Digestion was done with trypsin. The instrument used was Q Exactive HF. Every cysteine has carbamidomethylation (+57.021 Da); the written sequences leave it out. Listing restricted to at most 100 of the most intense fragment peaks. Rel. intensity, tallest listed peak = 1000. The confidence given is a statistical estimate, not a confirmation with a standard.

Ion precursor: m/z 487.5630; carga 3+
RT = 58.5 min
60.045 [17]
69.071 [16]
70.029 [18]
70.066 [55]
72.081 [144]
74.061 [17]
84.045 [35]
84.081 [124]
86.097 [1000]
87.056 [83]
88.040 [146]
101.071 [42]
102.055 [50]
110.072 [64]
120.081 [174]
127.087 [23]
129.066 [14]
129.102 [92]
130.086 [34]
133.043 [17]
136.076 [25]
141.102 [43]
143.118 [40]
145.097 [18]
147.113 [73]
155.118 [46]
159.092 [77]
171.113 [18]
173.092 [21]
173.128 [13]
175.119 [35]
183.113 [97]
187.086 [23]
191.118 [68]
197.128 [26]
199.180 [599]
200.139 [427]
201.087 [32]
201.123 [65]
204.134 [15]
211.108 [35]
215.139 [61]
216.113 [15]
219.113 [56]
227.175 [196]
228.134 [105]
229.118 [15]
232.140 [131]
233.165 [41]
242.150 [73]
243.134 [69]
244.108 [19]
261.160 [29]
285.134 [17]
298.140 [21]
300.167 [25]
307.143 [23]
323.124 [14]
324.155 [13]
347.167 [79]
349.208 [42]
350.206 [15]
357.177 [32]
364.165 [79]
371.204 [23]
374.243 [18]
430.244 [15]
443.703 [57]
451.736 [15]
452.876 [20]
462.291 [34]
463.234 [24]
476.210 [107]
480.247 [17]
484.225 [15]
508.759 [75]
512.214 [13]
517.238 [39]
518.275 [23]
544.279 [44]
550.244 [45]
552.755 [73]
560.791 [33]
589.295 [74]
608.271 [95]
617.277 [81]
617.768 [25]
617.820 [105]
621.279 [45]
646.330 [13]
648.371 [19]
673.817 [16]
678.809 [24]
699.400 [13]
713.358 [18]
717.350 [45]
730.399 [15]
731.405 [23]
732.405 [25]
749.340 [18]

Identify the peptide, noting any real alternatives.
{"NLEAFHQAWGCK": "99%"}

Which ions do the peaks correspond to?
[(147.11, "y1"), (74.06, "y1++"), (307.14, "y2"), (364.17, "y3"), (550.24, "y4"), (621.28, "y5"), (749.34, "y6"), (443.70, "y7++"), (517.24, "y8++"), (552.76, "y9++"), (617.28, "y10++"), (673.82, "y11++"), (228.13, "b2"), (357.18, "b3"), (129.10, "y1-H2O"), (130.09, "y1-NH3"), (608.27, "y10-H2O++"), (211.11, "b2-NH3"), (87.06, "a1"), (200.14, "a2"), (173.09, "internal-EA-CO"), (191.12, "internal-AF-CO"), (201.09, "internal-EA"), (215.14, "internal-LE-CO"), (216.11, "internal-WG-CO"), (219.11, "internal-AF"), (243.13, "internal-LE"), (244.11, "internal-WG"), (285.13, "internal-FH"), (84.05, "imm E-H2O"), (84.08, "imm K-NH3"), (86.10, "imm L/I"), (101.07, "imm Q"), (102.06, "imm E"), (110.07, "imm H"), (120.08, "imm F"), (133.04, "imm C(cam)"), (159.09, "imm W")]

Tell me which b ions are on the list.
b2 and b3.

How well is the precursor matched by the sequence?
Referenced to the computed m/z of 487.5628, the error is +0.3 ppm.

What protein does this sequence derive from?
Endothelin-converting enzyme (CNAG_03935, J9VP38), residues 890 to 901.

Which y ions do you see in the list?
y1, y2, y3, y4, y5, y6, y7, y8, y9, y10 and y11.